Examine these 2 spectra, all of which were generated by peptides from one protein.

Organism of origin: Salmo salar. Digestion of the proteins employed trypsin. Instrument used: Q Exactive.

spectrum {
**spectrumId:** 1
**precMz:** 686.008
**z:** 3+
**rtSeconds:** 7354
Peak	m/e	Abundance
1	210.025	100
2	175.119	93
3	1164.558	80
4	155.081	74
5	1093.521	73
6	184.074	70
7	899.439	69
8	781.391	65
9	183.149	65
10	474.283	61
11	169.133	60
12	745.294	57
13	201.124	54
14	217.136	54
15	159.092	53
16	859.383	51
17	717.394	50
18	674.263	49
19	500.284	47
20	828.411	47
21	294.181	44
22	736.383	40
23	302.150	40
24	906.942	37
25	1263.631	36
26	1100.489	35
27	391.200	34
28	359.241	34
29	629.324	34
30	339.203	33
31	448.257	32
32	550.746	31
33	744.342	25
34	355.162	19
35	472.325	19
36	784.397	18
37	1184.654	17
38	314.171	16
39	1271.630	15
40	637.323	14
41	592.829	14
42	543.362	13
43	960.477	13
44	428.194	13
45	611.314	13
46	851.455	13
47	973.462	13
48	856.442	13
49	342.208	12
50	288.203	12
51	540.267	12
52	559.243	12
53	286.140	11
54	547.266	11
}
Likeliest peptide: FPGVYTQVAH(+57.02)YFDWIR - 90%
Marked peaks: 159.092 [Imm-W] | 175.119 [y1] | 217.136 [a2] | 288.203 [y2] | 302.150 [b3] | 474.283 [y3] | 547.266 [y7 2+] | 736.383 [y5] | 828.411 [y12 2+] | 899.439 [y6] | 1093.521 [y7] | 1164.558 [y8] | 1263.631 [y9]

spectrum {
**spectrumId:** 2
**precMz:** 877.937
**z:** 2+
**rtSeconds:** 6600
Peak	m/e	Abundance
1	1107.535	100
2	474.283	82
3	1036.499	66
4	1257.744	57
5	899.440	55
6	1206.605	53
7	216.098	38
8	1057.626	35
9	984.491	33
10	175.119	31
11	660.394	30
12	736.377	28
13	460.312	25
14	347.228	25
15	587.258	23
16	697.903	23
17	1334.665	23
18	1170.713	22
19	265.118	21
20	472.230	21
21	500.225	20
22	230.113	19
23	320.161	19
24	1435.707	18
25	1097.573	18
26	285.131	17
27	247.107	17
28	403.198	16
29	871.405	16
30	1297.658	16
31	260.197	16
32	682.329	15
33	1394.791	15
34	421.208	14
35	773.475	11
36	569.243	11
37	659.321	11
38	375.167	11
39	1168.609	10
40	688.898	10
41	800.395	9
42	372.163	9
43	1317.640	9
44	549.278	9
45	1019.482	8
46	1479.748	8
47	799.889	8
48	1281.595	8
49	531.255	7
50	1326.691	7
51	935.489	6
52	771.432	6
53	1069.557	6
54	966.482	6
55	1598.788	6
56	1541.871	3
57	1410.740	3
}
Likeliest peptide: GVYTQVAHYFDWIR - 99%
Marked peaks: 175.119 [y1] | 230.113 [internal TQ] | 247.107 [internal YT-H2O] | 265.118 [internal YT] | 320.161 [b3] | 372.163 [internal AHY] | 403.198 [b4-H2O] | 421.208 [b4] | 474.283 [y3] | 531.255 [b5-H2O] | 659.321 [y10-NH3 2+] | 736.377 [y5] | 799.889 [y12 2+] | 800.395 [y12 2+ M+1] | 899.440 [y6] | 1036.499 [y7] | 1107.535 [y8] | 1206.605 [y9] | 1281.595 [b11] | 1317.640 [y10-NH3] | 1334.665 [y10] | 1435.707 [y11] | 1598.788 [y12]

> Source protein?
LOW QUALITY PROTEIN: complement factor I (cfi, A0ABM3EF61).

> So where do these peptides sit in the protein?
FPGVYTQVAHYFDWIR (659-674), GVYTQVAHYFDWIR (661-674).

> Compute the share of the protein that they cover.
2% of the sequence (16 out of 687 residues).